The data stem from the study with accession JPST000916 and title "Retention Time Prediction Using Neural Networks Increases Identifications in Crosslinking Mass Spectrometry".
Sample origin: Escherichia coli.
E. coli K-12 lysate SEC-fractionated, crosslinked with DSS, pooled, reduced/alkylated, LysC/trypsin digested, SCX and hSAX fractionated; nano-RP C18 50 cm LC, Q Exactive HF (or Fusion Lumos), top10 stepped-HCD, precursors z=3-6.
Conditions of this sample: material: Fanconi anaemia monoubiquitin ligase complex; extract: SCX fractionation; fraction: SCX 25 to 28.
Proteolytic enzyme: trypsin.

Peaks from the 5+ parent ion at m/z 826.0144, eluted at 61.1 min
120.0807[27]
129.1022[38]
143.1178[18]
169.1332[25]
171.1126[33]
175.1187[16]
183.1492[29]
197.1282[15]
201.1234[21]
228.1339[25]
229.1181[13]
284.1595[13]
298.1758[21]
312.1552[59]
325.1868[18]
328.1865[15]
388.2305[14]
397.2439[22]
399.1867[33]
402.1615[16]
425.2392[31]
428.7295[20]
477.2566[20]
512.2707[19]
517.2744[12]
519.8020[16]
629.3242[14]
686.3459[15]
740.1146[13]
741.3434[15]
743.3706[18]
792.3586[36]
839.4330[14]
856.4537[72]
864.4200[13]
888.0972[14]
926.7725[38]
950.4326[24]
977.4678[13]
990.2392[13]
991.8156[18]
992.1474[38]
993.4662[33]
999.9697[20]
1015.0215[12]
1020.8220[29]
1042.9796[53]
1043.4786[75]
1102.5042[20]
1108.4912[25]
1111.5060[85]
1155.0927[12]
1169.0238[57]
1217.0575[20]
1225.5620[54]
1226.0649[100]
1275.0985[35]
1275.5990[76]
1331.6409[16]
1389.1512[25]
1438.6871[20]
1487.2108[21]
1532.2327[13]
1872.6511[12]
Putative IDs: {"LGGDTAKVNPLSPVDLVIDHSVTVDRFGDDEAFEENVR": "99%"}
Calculated mass: 4125.0291 Da; Matched intensity: 81%; Bond coverage: 21 of 37; Precursor neutral mass: 4125.036 Da; Residues whose order the peaks leave open: L1-G2, D4-N9, S21-D25, R26-D29, A32-E34, N36-V37
Ions assigned:
175.1187: y1 +R
388.2305: y3 +NV
517.2744: y4 +E
864.4200: y7 +AFE
993.4662: y8 +E
1108.4912: y9 +D
792.3586: y13²⁺
1042.9796: y18²⁺
1111.5060: y19²⁺ +H
741.3434: y19³⁺
1169.0238: y20²⁺ +D
1225.5620: y21²⁺ +I
1275.0985: y22²⁺ +V
1331.6409: y23²⁺ +L
888.0972: y23³⁺
1389.1512: y24²⁺ +D
1438.6871: y25²⁺ +V
1487.2108: y26²⁺ +P
991.8156: y26³⁺
1020.8220: y27³⁺ +S
171.1126: b2 +LG
228.1339: b3 +G
856.4537: b9
428.7295: b9²⁺
477.2566: b10²⁺ +P
1102.5042: y19-H2O²⁺
1217.0575: y21-NH3²⁺
839.4330: b9-NH3
143.1178: a2
169.1332: int PV-CO
197.1282: int PV
201.1234: int LS
229.1181: int DL
284.1595: int SPV
298.1758: int PLS
312.1552: int PVD
325.1868: int NPL
328.1865: int VDL
397.2439: int LSPV
399.1867: int SPVD
425.2392: int PVDL
120.0807: immonium F
992.1474: y26³⁺ 13C
1043.4786: y18²⁺ 13C
1226.0649: y21²⁺ 13C
1275.5990: y22²⁺ 13C